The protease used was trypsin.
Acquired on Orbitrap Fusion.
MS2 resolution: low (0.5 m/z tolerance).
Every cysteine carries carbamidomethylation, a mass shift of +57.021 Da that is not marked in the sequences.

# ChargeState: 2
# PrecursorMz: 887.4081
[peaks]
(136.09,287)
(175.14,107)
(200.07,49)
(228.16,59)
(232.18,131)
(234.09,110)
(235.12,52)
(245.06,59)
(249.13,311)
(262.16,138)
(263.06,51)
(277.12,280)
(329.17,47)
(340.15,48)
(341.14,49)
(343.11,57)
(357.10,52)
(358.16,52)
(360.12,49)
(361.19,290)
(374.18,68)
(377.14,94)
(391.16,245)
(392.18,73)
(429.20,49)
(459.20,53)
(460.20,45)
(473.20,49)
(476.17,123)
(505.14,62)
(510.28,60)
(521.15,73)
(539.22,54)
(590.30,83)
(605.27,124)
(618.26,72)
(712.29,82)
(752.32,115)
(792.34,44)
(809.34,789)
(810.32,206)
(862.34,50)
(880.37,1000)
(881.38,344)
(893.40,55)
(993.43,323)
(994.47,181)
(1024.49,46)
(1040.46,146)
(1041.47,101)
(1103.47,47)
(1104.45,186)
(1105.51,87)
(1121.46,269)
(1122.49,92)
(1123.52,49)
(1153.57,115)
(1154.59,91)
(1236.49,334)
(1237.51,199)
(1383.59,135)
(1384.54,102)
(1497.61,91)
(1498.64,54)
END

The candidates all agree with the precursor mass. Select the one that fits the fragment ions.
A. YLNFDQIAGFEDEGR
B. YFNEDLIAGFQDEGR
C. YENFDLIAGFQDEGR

A, peptide YLNFDQIAGFEDEGR.

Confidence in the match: 0.99
Fragment annotation:
ion	m/z
y(1)+	175.14
y(2)+	232.18
y(3)+	361.19
y(4)+	476.17
y(5)+	605.27
y(6)+	752.32
y(7)+	809.34
y(8)+	880.37
y(9)+	993.43
y(10)+	1121.46
y(11)+	1236.49
y(12)+	1383.59
y(13)+	1497.61
b(2)+	277.12
b(3)+	391.16
y(3)-H2O+	343.11
y(4)-NH3+	459.20
y(7)-NH3+	792.34
y(8)-H2O+	862.34
y(10)-H2O+	1103.47
y(10)-NH3+	1104.45
b(3)-NH3+	374.18
b(4)-NH3+	521.15
a(2)+	249.13
a(4)+	510.28
b(3)+ M+1	392.18
y(7)+ M+1	810.32
y(8)+ M+1	881.38
y(9)+ M+1	994.47
y(10)-NH3+ M+1	1105.51
y(10)+ M+1	1122.49
y(11)+ M+1	1237.51
y(12)+ M+1	1384.54
y(13)+ M+1	1498.64